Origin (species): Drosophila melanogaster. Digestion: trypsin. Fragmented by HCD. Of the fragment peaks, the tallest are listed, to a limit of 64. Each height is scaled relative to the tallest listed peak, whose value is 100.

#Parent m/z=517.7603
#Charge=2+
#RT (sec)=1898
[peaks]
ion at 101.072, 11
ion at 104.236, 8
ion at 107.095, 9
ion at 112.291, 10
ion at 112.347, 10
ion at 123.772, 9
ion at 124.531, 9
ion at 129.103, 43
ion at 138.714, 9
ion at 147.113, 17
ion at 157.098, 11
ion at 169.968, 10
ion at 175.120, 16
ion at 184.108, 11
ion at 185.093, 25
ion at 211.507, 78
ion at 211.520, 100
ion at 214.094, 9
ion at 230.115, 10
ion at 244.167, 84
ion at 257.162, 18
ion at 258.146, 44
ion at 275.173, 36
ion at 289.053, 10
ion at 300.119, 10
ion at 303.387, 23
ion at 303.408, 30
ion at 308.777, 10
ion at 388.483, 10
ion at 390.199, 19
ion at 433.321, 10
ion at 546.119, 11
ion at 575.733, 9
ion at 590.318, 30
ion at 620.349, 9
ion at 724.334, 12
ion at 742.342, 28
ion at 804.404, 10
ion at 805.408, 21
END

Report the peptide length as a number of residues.
Length: 9 residues.

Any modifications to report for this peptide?
The answer is no.

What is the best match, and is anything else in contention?
QTSQTVDQK [0.99]

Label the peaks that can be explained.
101.072 -> a1, 129.103 -> y1-H2O, 147.113 -> y1, 230.115 -> b2, 257.162 -> y2-H2O, 258.146 -> y2-NH3, 275.173 -> y2, 300.119 -> b3-NH3, 390.199 -> y3, 590.318 -> y5, 742.342 -> b7-H2O, 805.408 -> y7